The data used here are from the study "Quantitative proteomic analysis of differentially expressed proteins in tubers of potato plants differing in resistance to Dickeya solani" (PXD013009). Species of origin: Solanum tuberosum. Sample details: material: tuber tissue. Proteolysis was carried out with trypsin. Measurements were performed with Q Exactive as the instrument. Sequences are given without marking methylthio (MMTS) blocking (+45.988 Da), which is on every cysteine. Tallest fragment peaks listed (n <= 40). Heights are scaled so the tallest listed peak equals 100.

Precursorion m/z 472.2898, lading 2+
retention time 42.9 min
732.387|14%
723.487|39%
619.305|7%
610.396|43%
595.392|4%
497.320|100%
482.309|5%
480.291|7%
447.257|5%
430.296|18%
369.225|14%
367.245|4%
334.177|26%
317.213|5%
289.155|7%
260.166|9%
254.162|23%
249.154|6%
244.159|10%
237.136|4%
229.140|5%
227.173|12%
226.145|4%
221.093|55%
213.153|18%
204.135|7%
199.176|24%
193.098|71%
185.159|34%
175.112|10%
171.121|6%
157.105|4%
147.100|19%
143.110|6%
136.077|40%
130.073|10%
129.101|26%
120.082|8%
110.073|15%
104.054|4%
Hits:
1) GYLLPRPK - 0.90
PTMs: none
Elemental formula: C45H74N12O10
Calculated mass: 942.5651 Da
Error: -0.0 ppm
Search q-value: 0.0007
Order not shown by the fragments: G1-Y2, P5-K8
Annotated peaks: 129.10 is y1-H2O | 136.08 is imm. Y | 193.10 is a2 | 221.09 is b2 | 254.16 is internal PR | 334.18 is b3 | 367.25 is internal LPR | 447.26 is b4 | 480.29 is y4-NH3 | 497.32 is y4 | 610.40 is y5 | 723.49 is y6